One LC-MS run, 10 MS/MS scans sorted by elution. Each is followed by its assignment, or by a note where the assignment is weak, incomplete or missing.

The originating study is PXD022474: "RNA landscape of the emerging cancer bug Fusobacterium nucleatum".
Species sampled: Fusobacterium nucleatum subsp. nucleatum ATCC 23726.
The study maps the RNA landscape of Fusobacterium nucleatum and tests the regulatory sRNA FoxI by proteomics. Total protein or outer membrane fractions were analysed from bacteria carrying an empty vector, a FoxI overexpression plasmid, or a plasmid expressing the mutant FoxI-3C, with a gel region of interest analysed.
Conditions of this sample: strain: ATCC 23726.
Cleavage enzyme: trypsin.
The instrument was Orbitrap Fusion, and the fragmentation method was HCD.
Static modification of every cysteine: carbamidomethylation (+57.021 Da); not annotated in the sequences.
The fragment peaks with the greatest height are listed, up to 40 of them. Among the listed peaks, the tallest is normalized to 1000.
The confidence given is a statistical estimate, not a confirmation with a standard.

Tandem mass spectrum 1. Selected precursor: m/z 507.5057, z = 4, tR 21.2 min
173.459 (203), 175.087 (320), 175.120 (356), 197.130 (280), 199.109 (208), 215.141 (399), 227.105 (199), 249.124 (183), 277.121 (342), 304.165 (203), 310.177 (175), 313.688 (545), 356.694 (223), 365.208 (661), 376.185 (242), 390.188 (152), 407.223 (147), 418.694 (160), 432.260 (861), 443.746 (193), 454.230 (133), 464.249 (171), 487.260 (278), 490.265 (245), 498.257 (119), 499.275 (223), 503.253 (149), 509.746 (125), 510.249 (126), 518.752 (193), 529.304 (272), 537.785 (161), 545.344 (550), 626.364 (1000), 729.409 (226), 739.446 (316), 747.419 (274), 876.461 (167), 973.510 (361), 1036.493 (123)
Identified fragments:
mz,ion
175.120,y1 +R
304.165,y2 +E
432.260,y3 +K
545.344,y4 +I
747.419,y5 +W[Oxidation]
876.461,y6 +E
973.510,y7 +P
487.260,y7^2
537.785,y8^2 +T
729.409,y5-18
365.208,y5-18^2
390.188,b6-18^2
418.694,b7-18^2
1036.493,b9-18
518.752,b9-18^2
215.141,a2
503.253,p-17^4
199.109,int(TP)
227.105,int(PE)
Suggested sequence: ELCKEHGVTPEW[Oxidation]IKER
Conf.: 0.90
Modified residues: oxidation on W12
Source protein: Acetyl-CoA C-acetyltransferase (atoB, D5RE94)

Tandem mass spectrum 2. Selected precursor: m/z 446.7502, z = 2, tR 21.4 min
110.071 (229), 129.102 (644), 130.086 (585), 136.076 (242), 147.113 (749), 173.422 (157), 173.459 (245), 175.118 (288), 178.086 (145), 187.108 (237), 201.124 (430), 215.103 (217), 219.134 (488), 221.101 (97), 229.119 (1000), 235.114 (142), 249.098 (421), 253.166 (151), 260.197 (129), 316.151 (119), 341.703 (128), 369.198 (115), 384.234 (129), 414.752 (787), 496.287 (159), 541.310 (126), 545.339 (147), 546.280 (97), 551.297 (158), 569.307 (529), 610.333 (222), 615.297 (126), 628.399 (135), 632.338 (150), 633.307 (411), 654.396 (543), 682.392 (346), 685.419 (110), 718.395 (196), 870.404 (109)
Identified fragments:
mz,ion
147.113,y1 +K
260.197,y2 +I
546.280,b4
633.307,b5 +S
129.102,y1-18
130.086,y1-17
569.307,b5-64
615.297,b5-18
682.392,b6-64
414.752,p-64^2
Suggested sequence: [Acetyl]-RM[Oxidation]SLSIK
Conf.: 0.80

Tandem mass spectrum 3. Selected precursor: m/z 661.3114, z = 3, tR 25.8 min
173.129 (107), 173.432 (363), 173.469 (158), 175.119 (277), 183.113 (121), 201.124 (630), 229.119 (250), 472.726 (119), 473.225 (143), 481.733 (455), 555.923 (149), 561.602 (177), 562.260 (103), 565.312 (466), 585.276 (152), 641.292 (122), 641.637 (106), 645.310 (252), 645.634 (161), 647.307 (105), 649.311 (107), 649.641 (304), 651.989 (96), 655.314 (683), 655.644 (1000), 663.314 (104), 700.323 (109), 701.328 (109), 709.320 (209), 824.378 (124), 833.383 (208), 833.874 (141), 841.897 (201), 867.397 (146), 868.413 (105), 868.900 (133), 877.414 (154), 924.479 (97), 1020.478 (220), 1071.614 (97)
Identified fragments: nothing assigned
Suggested sequence: unidentified

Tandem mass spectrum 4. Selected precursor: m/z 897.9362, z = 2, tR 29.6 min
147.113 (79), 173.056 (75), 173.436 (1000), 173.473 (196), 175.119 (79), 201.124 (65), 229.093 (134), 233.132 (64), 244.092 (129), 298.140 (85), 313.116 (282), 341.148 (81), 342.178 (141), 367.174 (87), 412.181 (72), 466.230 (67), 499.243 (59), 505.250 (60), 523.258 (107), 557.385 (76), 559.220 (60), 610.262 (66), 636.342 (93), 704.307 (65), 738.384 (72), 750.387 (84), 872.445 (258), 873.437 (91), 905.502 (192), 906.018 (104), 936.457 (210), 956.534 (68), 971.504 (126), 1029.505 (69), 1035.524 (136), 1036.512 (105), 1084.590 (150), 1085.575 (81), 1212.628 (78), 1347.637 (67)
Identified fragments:
mz,ion
147.113,y1 +K
466.230,y4 +M[Oxidation]TA
523.258,y5 +G
636.342,y6 +L
750.387,y7 +N
936.457,y9 +GE
1035.524,y10 +V
173.056,b2 +DG
244.092,b3 +A
201.124,y2-17
505.250,y5-18
1347.637,y13-17
313.116,b4-18
412.181,b5-18
Suggested sequence: DGASVSEIVGENLGM[Oxidation]TAK via the M+1 peak
Conf.: 0.99
Modified residues: oxidation on M15
Source protein: Carbon starvation protein CstA (cstA, D5RAZ0)

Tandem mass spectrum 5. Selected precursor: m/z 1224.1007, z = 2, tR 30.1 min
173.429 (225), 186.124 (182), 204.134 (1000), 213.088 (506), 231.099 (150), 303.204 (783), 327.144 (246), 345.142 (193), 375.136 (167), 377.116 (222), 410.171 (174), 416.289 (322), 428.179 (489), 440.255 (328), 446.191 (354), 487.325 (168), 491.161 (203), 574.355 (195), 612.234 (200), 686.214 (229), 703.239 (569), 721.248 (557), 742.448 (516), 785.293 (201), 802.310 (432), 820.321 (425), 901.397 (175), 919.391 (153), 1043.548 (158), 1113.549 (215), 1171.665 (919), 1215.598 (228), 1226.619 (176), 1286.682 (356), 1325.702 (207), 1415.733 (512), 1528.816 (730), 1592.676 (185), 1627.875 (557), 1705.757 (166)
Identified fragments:
mz,ion
204.134,y2 +GK
303.204,y3 +V
416.289,y4 +L
487.325,y5 +A
574.355,y6 +S
742.448,y8 +PA
1171.665,y11 +CRI
1286.682,y12 +D
1415.733,y13 +E
1528.816,y14 +L
1627.875,y15 +V
231.099,b2 +[Acetyl]-TS
345.142,b3 +N
446.191,b4 +T
721.248,b6 +CD
820.321,b7 +V
919.391,b8 +V
1592.676,b13
1705.757,b14 +I
186.124,y2-18
213.088,b2-18
428.179,b4-18
703.239,b6-18
802.310,b7-18
1215.598,p-17^2
375.136,int(CDV)
377.116,int(TCD)
440.255,int(PASAL)
491.161,int(NTCD)
Suggested sequence: [Acetyl]-TSNTCDVVLEDCRIPASALVGK
Conf.: 0.90
Modified residues: acetylation on the N-terminus
Source protein: Acyl-CoA dehydrogenase, C-terminal domain protein (acdA, D5REL3)

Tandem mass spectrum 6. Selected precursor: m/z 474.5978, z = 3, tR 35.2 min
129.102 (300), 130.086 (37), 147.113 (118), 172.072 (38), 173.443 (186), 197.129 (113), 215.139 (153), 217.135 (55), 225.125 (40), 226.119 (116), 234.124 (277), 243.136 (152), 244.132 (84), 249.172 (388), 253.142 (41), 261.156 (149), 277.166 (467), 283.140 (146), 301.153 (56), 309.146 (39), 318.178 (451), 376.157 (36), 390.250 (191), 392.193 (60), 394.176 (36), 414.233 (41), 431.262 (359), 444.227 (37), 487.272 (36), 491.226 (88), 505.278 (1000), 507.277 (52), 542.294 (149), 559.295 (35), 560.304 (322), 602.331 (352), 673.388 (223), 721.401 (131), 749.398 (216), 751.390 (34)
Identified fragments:
mz,ion
147.113,y1 +K
261.156,y2 +N
318.178,y3 +G
431.262,y4 +I
560.304,y5 +E
673.388,y6 +L
277.166,b2 +[Delta:H(2)C(2)]-LH
390.250,b3 +L
505.278,b4 +D
253.142,b4^2
602.331,b5 +P
749.398,b6 +F
129.102,y1-18
130.086,y1-17
244.132,y2-17
301.153,y3-17
414.233,y4-17
542.294,y5-18
487.272,b4-18
249.172,a2
721.401,a6
172.072,int(GN)
215.139,int(LE-28)
225.125,int(LE-18)
243.136,int(LE)
Suggested sequence: [Delta:H(2)C(2)]-LHLDPFLEIGNK
Conf.: 0.90
Modified residues: an acetaldehyde adduct on the N-terminus
Source protein: DNA-directed RNA polymerase subunit alpha (rpoA, Q8RE44)

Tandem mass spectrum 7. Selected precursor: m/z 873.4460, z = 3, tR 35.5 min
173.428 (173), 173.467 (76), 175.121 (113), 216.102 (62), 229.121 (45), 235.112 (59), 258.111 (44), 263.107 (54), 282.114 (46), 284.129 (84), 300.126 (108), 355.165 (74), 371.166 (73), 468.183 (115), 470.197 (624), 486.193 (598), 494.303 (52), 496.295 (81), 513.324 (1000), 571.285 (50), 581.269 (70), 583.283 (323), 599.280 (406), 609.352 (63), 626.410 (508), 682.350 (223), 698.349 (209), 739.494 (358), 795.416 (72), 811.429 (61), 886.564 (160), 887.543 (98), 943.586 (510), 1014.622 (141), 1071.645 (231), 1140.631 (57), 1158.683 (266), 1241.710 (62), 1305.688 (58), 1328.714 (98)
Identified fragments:
mz,ion
175.121,y1 +R
513.324,y5
626.410,y6 +L
739.494,y7 +I
886.564,y8 +F
943.586,y9 +G
1014.622,y10 +A
1071.645,y11 +G
1158.683,y12 +S
1305.688,y13 +M[Oxidation]
486.193,b5
599.280,b6 +L
698.349,b7 +V
811.429,b8 +I
496.295,y5-17
1241.710,y13-64
468.183,b5-18
581.269,b6-18
216.102,int(GGT)
258.111,int(GEA)
Suggested sequence: [Carbamyl]-AGEANLVIAGGTESM[Oxidation]SGAGFILPGAIR
Conf.: 0.55

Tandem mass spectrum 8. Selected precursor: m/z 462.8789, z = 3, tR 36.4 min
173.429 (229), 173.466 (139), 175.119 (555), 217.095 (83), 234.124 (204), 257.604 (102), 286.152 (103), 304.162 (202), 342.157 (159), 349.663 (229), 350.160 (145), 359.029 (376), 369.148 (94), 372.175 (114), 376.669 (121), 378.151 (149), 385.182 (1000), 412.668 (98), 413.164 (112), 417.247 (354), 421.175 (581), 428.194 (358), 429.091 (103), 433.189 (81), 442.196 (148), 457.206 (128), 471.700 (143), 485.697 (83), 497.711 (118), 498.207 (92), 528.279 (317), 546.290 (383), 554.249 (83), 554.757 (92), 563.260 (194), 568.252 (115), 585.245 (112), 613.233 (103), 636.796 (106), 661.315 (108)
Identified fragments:
mz,ion
175.119,y1 +R
304.162,y2 +E
417.247,y3 +L
546.290,y4 +E
661.315,y5 +D
563.260,y9^2
636.796,y10^2 +F
613.233,b5
286.152,y2-18
528.279,y4-18
497.711,y8-18^2
498.207,y8-17^2
554.249,y9-18^2
234.124,a2
457.206,p-17^3
372.175,int(ELE)
Suggested sequence: NFLEALDELER, carrying a calcium ion in place of two protons (+37.947 Da) at an undetermined site
Conf.: 0.90
Source protein: Transcription termination/antitermination protein NusA (nusA, D5RDJ3)

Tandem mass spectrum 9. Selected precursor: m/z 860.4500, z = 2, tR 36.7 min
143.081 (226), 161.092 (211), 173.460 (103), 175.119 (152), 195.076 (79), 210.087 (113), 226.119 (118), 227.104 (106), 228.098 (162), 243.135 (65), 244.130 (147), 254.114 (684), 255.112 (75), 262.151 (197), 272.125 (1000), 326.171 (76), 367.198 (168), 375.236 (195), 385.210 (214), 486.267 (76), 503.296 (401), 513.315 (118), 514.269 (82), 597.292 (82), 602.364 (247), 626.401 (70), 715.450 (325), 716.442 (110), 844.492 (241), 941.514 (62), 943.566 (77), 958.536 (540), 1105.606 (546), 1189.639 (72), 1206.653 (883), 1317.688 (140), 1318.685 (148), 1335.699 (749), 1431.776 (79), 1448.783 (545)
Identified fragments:
mz,ion
175.119,y1 +R
262.151,y2 +S
375.236,y3 +L
503.296,y4 +Q
602.364,y5 +V
715.450,y6 +L
844.492,y7 +E
958.536,y8 +N
1105.606,y9 +F
1206.653,y10 +T
1335.699,y11 +E
1448.783,y12 +L
272.125,b2 +[Acetyl]-TQ
385.210,b3 +L
486.267,y4-17
941.514,y8-17
1317.688,y11-18
254.114,b2-18
367.198,b3-18
597.292,b5-18
244.130,a2
243.135,int(LE)
1318.685,y11-18 M+1
Suggested sequence: [Acetyl]-TQLETFNELVQLSR
Conf.: 0.80

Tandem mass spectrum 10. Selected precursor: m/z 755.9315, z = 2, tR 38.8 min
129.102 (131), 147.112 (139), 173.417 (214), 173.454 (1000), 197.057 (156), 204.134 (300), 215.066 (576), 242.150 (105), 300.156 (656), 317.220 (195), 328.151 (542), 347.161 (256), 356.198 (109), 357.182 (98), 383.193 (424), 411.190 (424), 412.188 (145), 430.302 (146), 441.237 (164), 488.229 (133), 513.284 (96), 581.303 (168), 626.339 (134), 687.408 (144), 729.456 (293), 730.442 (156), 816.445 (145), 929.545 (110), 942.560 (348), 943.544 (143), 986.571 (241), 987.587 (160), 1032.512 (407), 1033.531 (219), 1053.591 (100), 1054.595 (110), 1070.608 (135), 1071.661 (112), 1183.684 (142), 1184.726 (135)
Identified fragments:
mz,ion
147.112,y1 +K
204.134,y2 +G
317.220,y3 +L
430.302,y4 +L
729.456,y7 +GLE
942.560,y9 +NV
1070.608,y10 +Q
1183.684,y11 +L
215.066,b2 +[Acetyl]-DG
328.151,b3 +I
441.237,b4 +L
129.102,y1-18
1053.591,y10-17
197.057,b2-18
300.156,a3
242.150,int(LQ)
1054.595,y10-17 M+1
Suggested sequence: [Acetyl]-DGILQNVGLELLGK
Conf.: 0.85
Modified residues: acetylation on the N-terminus
Source protein: Electron transfer flavoprotein FAD-binding domain protein (etfA, D5RDU7)